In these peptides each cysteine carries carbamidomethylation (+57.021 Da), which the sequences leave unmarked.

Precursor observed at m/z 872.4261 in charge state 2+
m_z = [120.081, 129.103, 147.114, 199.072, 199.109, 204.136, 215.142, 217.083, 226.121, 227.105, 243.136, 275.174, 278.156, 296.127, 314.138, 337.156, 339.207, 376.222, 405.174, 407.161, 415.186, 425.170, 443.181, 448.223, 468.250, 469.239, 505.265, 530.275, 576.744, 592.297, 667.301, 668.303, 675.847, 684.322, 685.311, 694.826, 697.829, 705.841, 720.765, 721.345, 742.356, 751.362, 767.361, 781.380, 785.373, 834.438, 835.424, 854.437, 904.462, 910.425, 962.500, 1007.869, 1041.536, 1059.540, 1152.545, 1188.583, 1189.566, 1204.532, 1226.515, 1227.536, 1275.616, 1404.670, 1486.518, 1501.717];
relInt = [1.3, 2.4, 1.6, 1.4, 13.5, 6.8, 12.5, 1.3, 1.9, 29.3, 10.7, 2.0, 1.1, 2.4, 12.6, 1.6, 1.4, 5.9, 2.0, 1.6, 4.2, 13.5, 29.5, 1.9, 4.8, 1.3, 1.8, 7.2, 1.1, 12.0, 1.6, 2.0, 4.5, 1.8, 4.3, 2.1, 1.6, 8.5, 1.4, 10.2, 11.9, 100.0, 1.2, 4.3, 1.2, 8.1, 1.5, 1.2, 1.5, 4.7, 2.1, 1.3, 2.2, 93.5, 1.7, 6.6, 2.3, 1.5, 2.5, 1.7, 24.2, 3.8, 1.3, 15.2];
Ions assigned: y1 +K 147.114, y2 +G 204.136, y3 +A 275.174, y4 +T 376.222, y5 +E 505.265, y6 +S 592.297, y7 +E 721.345, y10 +PQL 1059.540, y10++ 530.275, y11 +E 1188.583, y12 +S 1275.616, y13 +E 1404.670, y14 +P 1501.717, y14++ 751.362, b2 +LE 243.136, b4 +PE 469.239, b6 +SE 685.311, b8 +PQ 910.425, b10 +LE 1152.545, y1-H2O 129.103, y10-H2O 1041.536, y14-H2O++ 742.356, b6-H2O 667.301, a2 215.142, int ES-H2O 199.072, int EP-CO 199.109, int ES 217.083, int PQ 226.121, int EP 227.105, int PES-H2O 296.127, int PES 314.138, int PQL 339.207, int EPES 443.181, int EPQL 468.250, int PQLESE 684.322
Sequence: LEPESEPQLESETAGK
Reliability: 99%
Molecular formula: C73H118N18O31; Error: +9.5 ppm; Share of listed intensity explained: 85%; Cleavages seen: 13 of 15; Protein's organism: Homo sapiens; Neutral mass: 1742.838 Da; Residues the ladder does not order: L1-E2, P7-Q8

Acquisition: Source organism: Homo sapiens. The experiment used HCD for fragmentation.